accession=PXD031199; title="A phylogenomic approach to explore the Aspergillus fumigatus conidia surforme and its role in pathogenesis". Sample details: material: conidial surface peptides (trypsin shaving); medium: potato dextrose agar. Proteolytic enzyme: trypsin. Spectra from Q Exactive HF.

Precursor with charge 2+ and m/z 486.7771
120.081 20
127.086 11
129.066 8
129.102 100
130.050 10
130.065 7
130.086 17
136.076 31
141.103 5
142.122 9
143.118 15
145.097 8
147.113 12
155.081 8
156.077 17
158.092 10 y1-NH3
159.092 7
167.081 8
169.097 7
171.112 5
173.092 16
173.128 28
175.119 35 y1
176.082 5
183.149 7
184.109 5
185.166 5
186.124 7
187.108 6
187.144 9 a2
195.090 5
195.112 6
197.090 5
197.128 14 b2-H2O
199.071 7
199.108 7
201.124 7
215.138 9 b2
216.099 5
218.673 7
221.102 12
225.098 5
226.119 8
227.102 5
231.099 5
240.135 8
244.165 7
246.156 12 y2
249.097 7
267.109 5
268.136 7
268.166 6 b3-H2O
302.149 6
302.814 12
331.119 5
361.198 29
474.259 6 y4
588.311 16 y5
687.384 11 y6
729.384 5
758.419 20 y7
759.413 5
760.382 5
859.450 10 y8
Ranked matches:
  ITAVNVEAR: 0.99
Calculated mass: 971.5400 Da
Share of listed intensity explained: 22%
Measured neutral mass: 971.540 Da
Order not shown by the fragments: V6-E7